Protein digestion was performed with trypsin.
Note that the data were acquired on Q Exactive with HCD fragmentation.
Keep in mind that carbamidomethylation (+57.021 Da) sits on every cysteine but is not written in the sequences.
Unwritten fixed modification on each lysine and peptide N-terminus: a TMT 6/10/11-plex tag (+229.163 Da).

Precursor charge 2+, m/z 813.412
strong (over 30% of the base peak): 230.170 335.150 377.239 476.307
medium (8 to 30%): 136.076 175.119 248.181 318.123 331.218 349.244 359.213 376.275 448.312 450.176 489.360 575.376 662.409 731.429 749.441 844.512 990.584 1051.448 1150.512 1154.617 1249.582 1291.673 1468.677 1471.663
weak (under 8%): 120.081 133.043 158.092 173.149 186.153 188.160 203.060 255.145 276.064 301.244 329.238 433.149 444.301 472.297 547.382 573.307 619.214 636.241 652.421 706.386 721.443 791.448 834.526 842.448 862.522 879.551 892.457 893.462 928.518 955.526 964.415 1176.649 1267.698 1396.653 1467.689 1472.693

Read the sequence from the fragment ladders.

The precursor is at m/z 813.412, its charge is 2+, and its neutral mass is 1624.809 Da.

y fragments, read from the C-terminus, starting with one water and one proton (19.018):
y1 175.119: +156.101 = R
y2 335.150: +160.031 = C(+57.02)
y3 450.176: +115.026 = D
y? 636.241: +186.065 = a gap that could be W, or A + D, or E + G
y? 964.415: +328.174 = a stretch that the mass alone does not identify
y? 1051.448: +87.033 = S
y? 1150.512: +99.064 = V
y? 1249.582: +99.070 = V
MH+ exceeds the last y ion by 376.23, corresponding to F with the terminal +229.16

From the N-terminus, the b series, with one proton (1.007) as its origin:
b1 377.239: +376.232 = F with the terminal +229.16
b2 476.307: +99.068 = V
b3 575.376: +99.069 = V
b4 662.409: +87.033 = S
b5 749.441: +87.032 = S
b6 862.522: +113.081 = L/I
b7 990.584: +128.062 = Q
b? 1176.649: +186.065 = a gap that could be W, or A + D, or E + G
b? 1291.673: +115.024 = D
The last b ion falls 316.13 short of MH+ minus water, which corresponds to a gap that could be C(+57.02) + R

Reading, N- to C-terminus: FVVSSLQ(186.065 Da)DCR (unresolved stretches are given as masses). L stands for leucine or isoleucine, which have the same mass.

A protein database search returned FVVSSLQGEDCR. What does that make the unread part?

Gap 186.065 -> GE (186.064)
Its calculated mass is 1624.808 Da, and the precursor gives 1624.809.

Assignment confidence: 99%
Assigned peaks:
- imm. F, 120.081
- imm. C(cam), 133.043
- y(1)-NH3, 158.092
- y(1), 175.119
- whole tag, 230.170
- internal DC, 276.064
- y(2)-NH3, 318.123
- y(2), 335.150
- a(1), 349.244
- b(1), 377.239
- y(3)-NH3, 433.149
- a(2), 448.312
- y(3), 450.176
- b(2), 476.307
- a(3), 547.382
- b(3), 575.376
- y(5)-NH3, 619.214
- y(5), 636.241
- b(4), 662.409
- a(5), 721.443
- b(5)-H2O, 731.429
- b(5), 749.441
- a(6), 834.526
- b(6)-H2O, 844.512
- b(6), 862.522
- y(8), 964.415
- b(7), 990.584
- y(9), 1051.448
- y(10), 1150.512
- b(9), 1176.649
- y(11), 1249.582
- b(10), 1291.673
Further peaks fit a co-eluting peptide: ELPESGIQLGTPR [z=2] - b(2) 472.297, b(6) 842.448, y(9) 928.518, b(7) 955.526, y(11) 1154.617, y(12) 1267.698